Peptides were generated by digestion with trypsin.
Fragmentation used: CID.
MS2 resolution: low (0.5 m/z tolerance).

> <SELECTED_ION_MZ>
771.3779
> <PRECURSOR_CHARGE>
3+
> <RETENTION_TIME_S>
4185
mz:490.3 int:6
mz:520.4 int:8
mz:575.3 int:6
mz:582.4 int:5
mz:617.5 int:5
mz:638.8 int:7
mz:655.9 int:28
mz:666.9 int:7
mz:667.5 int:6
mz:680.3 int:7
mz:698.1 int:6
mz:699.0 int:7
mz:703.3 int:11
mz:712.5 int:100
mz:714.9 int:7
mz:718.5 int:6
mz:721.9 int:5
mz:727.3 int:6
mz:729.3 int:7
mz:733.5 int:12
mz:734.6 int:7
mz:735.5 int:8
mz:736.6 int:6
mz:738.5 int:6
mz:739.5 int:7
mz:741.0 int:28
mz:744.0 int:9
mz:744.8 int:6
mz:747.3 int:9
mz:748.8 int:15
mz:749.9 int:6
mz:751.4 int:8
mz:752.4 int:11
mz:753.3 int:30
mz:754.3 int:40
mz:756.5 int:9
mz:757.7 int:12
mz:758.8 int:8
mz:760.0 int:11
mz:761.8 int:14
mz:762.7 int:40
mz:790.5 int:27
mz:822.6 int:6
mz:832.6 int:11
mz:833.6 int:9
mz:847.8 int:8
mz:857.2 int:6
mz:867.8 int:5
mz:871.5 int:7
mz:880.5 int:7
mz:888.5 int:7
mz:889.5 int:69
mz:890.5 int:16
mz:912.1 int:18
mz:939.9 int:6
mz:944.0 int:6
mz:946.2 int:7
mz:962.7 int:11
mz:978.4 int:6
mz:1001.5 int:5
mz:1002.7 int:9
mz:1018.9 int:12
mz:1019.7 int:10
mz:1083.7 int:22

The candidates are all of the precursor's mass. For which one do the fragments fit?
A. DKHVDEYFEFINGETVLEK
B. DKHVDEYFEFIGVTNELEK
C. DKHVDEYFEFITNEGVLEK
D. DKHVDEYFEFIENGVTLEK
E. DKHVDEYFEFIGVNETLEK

E fits best. b and y ions that find a matching peak: 10 for A, 13 for B, 10 for C, 13 for D and 16 for E.

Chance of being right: 0.99
Fragment annotation: y4 490.3, y6 733.5, y7 832.6, y8 889.5, y9 1002.7, b9++ 582.4, b10++ 655.9, b11++ 712.5, b12++ 741.0, b13++ 790.5, b14++ 847.8, b15++ 912.1, b16++ 962.7, b17++ 1018.9, b18++ 1083.7, y6 M+1 734.6, y8 M+1 890.5